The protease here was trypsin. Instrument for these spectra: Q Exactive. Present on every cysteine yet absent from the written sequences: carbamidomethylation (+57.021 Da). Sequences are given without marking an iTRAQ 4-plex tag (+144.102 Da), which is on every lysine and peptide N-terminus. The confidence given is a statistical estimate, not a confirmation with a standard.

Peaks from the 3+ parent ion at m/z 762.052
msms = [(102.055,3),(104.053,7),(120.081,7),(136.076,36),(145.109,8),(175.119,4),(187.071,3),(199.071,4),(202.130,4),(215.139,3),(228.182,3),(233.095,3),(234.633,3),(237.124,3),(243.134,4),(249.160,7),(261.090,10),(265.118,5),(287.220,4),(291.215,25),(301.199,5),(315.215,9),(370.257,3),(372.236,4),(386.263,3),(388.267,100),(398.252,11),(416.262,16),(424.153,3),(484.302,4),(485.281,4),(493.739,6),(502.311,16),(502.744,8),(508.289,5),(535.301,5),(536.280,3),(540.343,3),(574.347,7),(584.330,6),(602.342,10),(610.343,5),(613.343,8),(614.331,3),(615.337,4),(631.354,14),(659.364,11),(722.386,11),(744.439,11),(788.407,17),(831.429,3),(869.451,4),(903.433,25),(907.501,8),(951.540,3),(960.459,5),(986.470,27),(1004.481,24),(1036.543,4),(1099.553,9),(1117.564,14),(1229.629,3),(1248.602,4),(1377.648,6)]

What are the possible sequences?
GITWGEDTLMEYLENPK, very high, 99%

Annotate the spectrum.
388.267 [y2], 136.076 [Y immonium], 986.470 [b8-H2O], 903.433 [b7], 291.215 [y1], 1004.481 [b8], 788.407 [b6], 502.311 [y3], 416.262 [b3], 631.354 [y4], 1117.564 [b9], 398.252 [b3-H2O], 744.439 [y5], 659.364 [b5], 261.090 [internal-ME], 602.342 [b4], 315.215 [b2], 1099.553 [b9-H2O], 145.109 [whole tag], 613.343 [y4-H2O], 907.501 [y6], 574.347 [a4], 104.053 [M immonium], 584.330 [b4-H2O], 1377.648 [b11], 287.220 [a2], 484.302 [y3-H2O], 1036.543 [y7], 485.281 [y3-NH3], 1248.602 [b10], 243.134 [internal-LE], 202.130 [b1], 102.055 [E immonium], 187.071 [internal-GE], 614.331 [y4-NH3], 370.257 [y2-H2O], 233.095 [internal-ME-CO], 215.139 [internal-IT], 424.153 [internal-MEY]

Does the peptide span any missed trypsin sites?
It has none.